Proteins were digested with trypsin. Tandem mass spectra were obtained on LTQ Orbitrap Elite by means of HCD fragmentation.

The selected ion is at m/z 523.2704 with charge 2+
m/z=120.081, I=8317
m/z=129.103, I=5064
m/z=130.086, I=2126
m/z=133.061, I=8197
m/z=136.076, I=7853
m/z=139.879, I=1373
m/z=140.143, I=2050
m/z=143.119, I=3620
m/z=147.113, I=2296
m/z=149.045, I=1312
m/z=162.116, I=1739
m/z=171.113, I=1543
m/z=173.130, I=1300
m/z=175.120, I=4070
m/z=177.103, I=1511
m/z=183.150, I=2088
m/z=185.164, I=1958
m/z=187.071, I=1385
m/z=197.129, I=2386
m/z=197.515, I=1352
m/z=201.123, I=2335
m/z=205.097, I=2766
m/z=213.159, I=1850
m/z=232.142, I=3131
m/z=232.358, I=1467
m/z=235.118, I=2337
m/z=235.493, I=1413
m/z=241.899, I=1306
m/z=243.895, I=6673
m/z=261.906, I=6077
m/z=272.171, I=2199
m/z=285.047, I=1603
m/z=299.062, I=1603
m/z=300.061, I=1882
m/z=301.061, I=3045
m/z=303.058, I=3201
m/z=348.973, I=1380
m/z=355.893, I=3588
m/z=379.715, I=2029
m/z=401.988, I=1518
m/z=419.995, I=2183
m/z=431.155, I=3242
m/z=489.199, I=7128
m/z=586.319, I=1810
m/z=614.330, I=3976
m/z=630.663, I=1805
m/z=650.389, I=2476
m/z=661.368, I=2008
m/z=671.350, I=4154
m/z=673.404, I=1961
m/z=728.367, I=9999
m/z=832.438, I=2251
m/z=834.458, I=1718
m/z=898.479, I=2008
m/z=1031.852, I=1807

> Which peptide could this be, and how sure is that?
1) FGLGGPIGDGR [fairly high, 90%]

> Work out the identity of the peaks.
imm. F 120.08
y1 175.12
a2 177.10
b2 205.10
y2 232.14
y6 614.33
y7 671.35
y8 728.37
y10 898.48

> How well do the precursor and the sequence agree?
Calculation gives m/z 523.2749, hence an error of -8.6 ppm.

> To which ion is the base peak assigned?
m/z 728.367, ion y8, the last 8 residues (GGPIGDGR), charge 1+.

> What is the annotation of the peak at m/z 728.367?
Ion: y8. m/z: 728.367. Corresponds to the last 8 residues (GGPIGDGR), charge 1+.